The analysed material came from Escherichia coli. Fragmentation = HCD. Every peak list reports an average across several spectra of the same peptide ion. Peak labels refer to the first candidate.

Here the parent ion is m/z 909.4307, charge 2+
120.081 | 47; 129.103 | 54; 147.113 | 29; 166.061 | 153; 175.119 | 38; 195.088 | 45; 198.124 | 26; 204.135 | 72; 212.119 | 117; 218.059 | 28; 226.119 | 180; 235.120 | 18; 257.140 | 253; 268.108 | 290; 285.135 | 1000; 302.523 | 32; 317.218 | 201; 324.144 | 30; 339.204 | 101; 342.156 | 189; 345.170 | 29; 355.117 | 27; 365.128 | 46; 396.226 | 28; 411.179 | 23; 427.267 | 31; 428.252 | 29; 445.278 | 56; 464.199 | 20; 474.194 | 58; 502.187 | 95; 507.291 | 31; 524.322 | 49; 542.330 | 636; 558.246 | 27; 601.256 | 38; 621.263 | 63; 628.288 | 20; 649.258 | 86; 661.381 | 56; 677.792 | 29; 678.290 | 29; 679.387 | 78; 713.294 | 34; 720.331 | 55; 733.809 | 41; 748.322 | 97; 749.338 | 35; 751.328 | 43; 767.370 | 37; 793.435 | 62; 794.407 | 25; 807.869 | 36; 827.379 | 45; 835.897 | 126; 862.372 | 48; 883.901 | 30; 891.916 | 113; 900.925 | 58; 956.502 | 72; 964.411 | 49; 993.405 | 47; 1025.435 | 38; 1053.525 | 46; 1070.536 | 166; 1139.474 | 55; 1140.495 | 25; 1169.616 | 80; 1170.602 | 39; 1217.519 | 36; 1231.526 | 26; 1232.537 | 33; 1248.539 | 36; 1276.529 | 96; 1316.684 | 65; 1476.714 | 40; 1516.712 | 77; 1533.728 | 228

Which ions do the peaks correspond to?
y1 at 147.113, y2 at 204.135, y3 at 317.218, y4 at 445.278, y5 at 542.330, y6 at 679.387, y7 at 793.435, y8 at 956.502, y9 at 1070.536, y10 at 1169.616, y11 at 1316.684, y12 at 1476.714, y13 at 1533.728, y13^2+ at 767.370, y14^2+ at 835.897, b2 at 285.135, b3 at 342.156, b4 at 502.187, b5 at 649.258, b6 at 748.322, b7 at 862.372, b8 at 1025.435, b9 at 1139.474, b10 at 1276.529, b12^2+ at 751.328, b13^2+ at 807.869, y1-H2O at 129.103, y4-H2O at 427.267, y4-NH3 at 428.252, y9-NH3 at 1053.525, y13-NH3 at 1516.712, b3-H2O at 324.144, b11-H2O^2+ at 678.290, b14-H2O^2+ at 827.379, a2 at 257.140, a4 at 474.194, a5 at 621.263, a6 at 720.331, a10 at 1248.539, precursor-NH3^2+ at 900.925, int HG at 195.088, int PQ-CO at 198.124, int GC[+57.0215] at 218.059, int PQ at 226.119, int HP at 235.120, int PQL at 339.204, int HGC[+57.0215] at 355.117, int GC[+57.0215]F at 365.128, int PQLG at 396.226, int GC[+57.0215]FV at 464.199, immonium F at 120.081, b6 M+1 at 749.338, b9 M+1 at 1140.495, y10 M+1 at 1170.602

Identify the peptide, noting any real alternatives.
FHGC[+57.0215]FVNYNHPQLGK (confidence 99%)

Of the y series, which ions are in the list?
y1, y2, y3, y4, y5, y6, y7, y8, y9, y10, y11, y12, y13 and y14.